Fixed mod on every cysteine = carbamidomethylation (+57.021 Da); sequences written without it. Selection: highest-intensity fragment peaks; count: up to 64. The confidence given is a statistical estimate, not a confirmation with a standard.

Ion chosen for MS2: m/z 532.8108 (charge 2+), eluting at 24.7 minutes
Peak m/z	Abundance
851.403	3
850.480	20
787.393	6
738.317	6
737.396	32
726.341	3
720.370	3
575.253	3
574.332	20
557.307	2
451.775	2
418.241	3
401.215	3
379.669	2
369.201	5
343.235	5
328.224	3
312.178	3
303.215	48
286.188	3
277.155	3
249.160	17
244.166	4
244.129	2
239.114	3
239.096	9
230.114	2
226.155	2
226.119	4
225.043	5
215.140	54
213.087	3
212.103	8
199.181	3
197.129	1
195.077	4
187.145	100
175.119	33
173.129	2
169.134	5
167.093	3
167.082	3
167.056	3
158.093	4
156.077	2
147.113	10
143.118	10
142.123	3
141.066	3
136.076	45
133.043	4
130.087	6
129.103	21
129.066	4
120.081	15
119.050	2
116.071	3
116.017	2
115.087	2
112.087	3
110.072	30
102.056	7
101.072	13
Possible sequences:
* TLIYGVN(deam)KR: 99%
Calculated mass: 1063.6026 Da
Precursor mass error: +4.2 ppm
Matched intensity: 63%
Bonds covered: 6 of 8
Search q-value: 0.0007
Protein match: Immmunoglobulin lambda light chain variable region (IGL, A0A0A1E543)
Position in protein: 66-74
Organism: Equus caballus
Precursor neutral mass: 1063.607 Da
Order taken from the database: T1-L2, G5-V6
Fragment matches: a2 at 187.15 | b2 at 215.14 | y2 at 303.22 | Y immonium at 136.08 | y1 at 175.12 | y6 at 737.40 | y7 at 850.48 | y5 at 574.33 | internal-IY-CO at 249.16 | y6++ at 369.20 | y1-NH3 at 158.09 | y2-NH3 at 286.19 | R-NH3 immonium at 112.09 | internal-IY at 277.16 | y6-NH3 at 720.37 | b3 at 328.22 | y3-NH3 at 401.22 | y3 at 418.24 | internal-N(deam)K at 244.13 | y5-NH3 at 557.31 | b2-H2O at 197.13

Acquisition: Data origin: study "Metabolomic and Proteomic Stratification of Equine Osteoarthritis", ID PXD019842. Species sampled: Equus caballus. The sample: material: synovial fluid; extract: native (no depletion). Protein cleavage by trypsin. Spectra from Q Exactive.